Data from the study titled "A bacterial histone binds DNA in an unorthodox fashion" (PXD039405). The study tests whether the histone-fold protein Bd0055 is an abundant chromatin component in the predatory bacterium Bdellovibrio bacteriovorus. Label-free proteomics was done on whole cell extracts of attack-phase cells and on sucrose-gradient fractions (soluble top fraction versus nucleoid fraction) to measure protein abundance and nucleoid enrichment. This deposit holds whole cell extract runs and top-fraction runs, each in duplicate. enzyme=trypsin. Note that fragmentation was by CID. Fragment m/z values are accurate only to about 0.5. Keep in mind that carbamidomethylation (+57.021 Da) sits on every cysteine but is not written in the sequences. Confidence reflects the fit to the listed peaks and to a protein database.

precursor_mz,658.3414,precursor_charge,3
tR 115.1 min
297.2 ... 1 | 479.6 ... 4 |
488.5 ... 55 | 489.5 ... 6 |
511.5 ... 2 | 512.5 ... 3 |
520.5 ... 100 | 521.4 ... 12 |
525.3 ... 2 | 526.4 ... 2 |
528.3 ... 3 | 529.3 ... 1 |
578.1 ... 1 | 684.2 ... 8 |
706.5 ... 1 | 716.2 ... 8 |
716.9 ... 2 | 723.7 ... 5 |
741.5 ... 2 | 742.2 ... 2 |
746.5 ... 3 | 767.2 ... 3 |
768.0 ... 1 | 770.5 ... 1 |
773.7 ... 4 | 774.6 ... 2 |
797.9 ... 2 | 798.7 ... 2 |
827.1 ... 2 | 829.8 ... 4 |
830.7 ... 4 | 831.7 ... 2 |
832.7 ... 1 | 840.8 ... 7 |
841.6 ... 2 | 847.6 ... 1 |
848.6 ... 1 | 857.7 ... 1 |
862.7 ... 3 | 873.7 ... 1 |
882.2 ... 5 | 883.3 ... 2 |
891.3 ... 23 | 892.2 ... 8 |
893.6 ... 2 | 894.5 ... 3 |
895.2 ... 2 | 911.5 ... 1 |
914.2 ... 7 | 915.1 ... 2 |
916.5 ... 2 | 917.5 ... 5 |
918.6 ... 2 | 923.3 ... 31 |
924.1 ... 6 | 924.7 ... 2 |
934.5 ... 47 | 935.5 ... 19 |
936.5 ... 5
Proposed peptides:
1) KGELDYLDLRIESFM[Oxidation]K: confident, 99%
Chemical formula: C88H141N21O28S
Mass error: +2.4 ppm
Explained intensity: 49%
Bond coverage: 7 of 15
Taxon: Bdellovibrio bacteriovorus
Neutral mass: 1972.002 Da
Residues whose order the peaks leave open: D5-D8, L9-E12, F14-K16
Peak identities: y8²⁺ (520.5), b8 (934.5), y15²⁺ (923.3), b8 iso1 (935.5), y12²⁺ (773.7), y13²⁺ (829.8), y4 (528.3), b13²⁺ (767.2), y14²⁺ (894.5), y4 iso1 (529.3)